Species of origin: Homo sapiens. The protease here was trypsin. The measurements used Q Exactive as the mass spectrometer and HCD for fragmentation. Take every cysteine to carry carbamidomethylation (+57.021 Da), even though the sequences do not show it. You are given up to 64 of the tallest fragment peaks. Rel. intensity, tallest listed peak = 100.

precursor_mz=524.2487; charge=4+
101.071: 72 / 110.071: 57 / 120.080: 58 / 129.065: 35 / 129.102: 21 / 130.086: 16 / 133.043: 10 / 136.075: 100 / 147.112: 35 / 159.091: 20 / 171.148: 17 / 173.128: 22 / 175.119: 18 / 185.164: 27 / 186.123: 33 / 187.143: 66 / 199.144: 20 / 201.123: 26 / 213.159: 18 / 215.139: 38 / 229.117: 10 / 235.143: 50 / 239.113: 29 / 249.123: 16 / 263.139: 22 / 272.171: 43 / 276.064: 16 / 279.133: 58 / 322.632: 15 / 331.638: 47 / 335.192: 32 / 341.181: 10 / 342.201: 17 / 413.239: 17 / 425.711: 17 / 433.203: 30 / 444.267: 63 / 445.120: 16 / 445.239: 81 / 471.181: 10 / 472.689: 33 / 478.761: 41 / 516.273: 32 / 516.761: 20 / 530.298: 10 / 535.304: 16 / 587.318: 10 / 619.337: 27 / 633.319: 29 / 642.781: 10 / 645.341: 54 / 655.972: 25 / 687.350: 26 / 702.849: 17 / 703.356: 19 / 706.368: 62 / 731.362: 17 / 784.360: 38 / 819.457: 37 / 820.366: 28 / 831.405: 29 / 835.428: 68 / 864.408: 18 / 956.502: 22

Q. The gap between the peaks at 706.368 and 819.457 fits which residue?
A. A difference of 113.089 is observed; it matches leucine or isoleucine (L/I), residue mass 113.084.

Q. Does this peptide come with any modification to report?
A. Modifications to report: none.

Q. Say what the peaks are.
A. y1 147.112; y3 335.192; y7 619.337; y8 706.368; y9 819.457; y10 956.502; y10 2+ 478.761; y11 2+ 535.304; y13 2+ 645.341; y14 2+ 702.849; y16 2+ 864.408; y18 3+ 655.972; b2 129.065; y1-H2O 129.102; y1-NH3 130.086; y3-H2O 2+ 159.091; a2 101.071; immonium H 110.071; immonium C(cam) 133.043; immonium Y 136.075; y14 2+ isotope 703.356

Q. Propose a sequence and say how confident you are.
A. GATHCYDGYIHLSGGGLSTK
ID confidence: 99%
Lower-ranked matches: none close

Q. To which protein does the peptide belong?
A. CD177 antigen (CD177, Q8N6Q3), residues 347 to 366.

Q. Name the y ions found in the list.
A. y1, y3, y7, y8, y9, y10, y11, y13, y14, y16 and y18.

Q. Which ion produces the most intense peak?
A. The peak at m/z 136.075 is assigned to immonium Y, which represents the immonium ion of tyrosine.

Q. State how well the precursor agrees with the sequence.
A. That is an error of +1.0 ppm, since the calculated m/z is 524.2482.